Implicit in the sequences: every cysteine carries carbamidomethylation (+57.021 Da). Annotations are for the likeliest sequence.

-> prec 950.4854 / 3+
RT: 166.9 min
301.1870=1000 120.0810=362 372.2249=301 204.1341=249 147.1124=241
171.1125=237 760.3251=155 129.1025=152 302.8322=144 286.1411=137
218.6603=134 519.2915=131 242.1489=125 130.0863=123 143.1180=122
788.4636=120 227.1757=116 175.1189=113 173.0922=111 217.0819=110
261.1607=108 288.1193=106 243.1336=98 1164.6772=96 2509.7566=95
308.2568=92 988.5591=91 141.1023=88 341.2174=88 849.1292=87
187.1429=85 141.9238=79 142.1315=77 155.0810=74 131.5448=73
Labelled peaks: F immonium 120.0810, y1-18 129.1025, y1-17 130.0863, a2 143.1180, y1 147.1124, int. PG 155.0810, b2 171.1125, int. AT 173.0922, y2 204.1341, int. TD 217.0819, b3 242.1489, int. IE 243.1336, int. FI 261.1607, int. ATD 288.1193, y3 301.1870, int. AGVL 341.2174, y4 372.2249, y5 519.2915, b8 760.3251, y8 788.4636
Proposed peptide: AVAEGANM(ox)PTTIAATDAFIEAGVLFAPGK
Estimated confidence: probable
Modified residues: oxidation on M8
Formula: C127H201N31O41S
Monoisotopic mass: 2848.4317 Da
Precursor error: +0.9 ppm
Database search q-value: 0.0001
Source protein: Glutamate dehydrogenase (gdhA, B4F018)
Protein positions: 341-369
Protein's organism: Proteus mirabilis

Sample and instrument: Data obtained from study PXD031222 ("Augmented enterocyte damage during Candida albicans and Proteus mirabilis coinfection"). Species in the dataset: Candida albicans and Proteus mirabilis HI4320. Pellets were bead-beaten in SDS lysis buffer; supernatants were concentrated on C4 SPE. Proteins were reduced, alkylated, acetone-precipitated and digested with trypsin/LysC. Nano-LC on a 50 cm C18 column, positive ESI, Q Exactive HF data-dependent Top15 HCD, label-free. Sample conditions: strain: HI4320; medium: KBM cell culture medium; treatment: none (unconditioned medium); time: 5 h. Peptides were produced with trypsin as the protease. Source instrument: Q Exactive HF.